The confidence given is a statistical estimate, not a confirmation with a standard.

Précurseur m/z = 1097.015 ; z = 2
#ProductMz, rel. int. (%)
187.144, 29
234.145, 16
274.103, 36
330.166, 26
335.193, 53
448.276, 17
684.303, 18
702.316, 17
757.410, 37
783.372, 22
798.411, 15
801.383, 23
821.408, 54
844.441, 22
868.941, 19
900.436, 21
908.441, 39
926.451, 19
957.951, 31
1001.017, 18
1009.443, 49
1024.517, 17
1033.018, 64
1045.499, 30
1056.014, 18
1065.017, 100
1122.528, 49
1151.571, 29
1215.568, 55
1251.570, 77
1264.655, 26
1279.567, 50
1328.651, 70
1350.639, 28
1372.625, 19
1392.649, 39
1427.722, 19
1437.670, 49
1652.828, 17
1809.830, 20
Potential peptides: {"TIDM[Oxidation]GPAVISM[Oxidation]HSPM[Oxidation]EITSK": "99%"}
Intensity explained: 57%
Cleavages seen: 10 of 19
What each peak is: 187.144 = a2 | 234.145 = y2 | 330.166 = b3 | 335.193 = y3 | 448.276 = y4 | 684.303 = b7-H2O | 702.316 = b7 | 757.410 = y7-CH4SO | 783.372 = b8-H2O | 801.383 = b8 | 821.408 = y7 | 844.441 = y8-CH4SO | 908.441 = y8 | 1045.499 = y9 | 1065.017 = p-CH4SO²⁺ | 1215.568 = y11-CH4SO | 1279.567 = y11 | 1328.651 = y12-CH4SO | 1372.625 = b13 | 1392.649 = y12 | 1427.722 = y13-CH4SO | 1652.828 = y16-CH4SO

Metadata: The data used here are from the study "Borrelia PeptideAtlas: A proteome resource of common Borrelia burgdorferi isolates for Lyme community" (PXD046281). Sample: Borreliella burgdorferi. Recorded for this sample: run type: fraction series; strain: B31-5A4; extract: total proteome, high pH reversed-phase fractionation; fraction: fraction 6.